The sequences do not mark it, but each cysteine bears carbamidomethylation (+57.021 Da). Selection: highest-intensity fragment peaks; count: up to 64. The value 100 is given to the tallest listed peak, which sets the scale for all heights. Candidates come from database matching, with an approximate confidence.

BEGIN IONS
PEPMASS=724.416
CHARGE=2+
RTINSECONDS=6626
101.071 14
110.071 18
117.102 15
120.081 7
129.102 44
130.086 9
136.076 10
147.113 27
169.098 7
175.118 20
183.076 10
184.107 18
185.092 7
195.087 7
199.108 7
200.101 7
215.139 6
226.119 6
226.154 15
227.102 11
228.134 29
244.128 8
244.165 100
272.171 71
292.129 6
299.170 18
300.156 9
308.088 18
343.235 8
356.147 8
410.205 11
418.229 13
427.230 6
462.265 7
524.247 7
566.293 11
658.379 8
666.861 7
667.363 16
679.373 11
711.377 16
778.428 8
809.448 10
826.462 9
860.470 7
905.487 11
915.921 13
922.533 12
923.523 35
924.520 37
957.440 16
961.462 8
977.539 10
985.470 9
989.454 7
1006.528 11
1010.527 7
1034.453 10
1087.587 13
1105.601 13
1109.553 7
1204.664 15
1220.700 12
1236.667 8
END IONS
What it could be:
* VQAQVIHETVVPK	0.99
Mods: none; Theoretical neutral mass: 1446.8195 Da; Intensity explained: 42%; Bond coverage: 10 of 12; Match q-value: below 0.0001; Protein: Splicing factor 3A subunit 1 isoform X1 (sf3a1, A0AC58G8E2); Precursor neutral mass: 1446.817 Da; Stretches of unproven order: V1-Q2, H7-E8
Assignments: Q immonium 101.07 | H immonium 110.07 | y1-H2O 129.10 | y1-NH3 130.09 | y1 147.11 | y2-H2O 226.15 | b2 228.13 | y2 244.17 | b3 299.17 | y3 343.24 | b4-NH3 410.21 | b4 427.23 | y7 809.45 | b8 905.49 | y8 922.53 | b9 1006.53 | b10-H2O 1087.59 | b10 1105.60 | b11 1204.66 | y11 1220.70

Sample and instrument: Source organism: Danio rerio. Conditions of this sample: material: whole brain homogenate. The protein sample was treated with trypsin for digestion. Mass spectrometer: Q Exactive.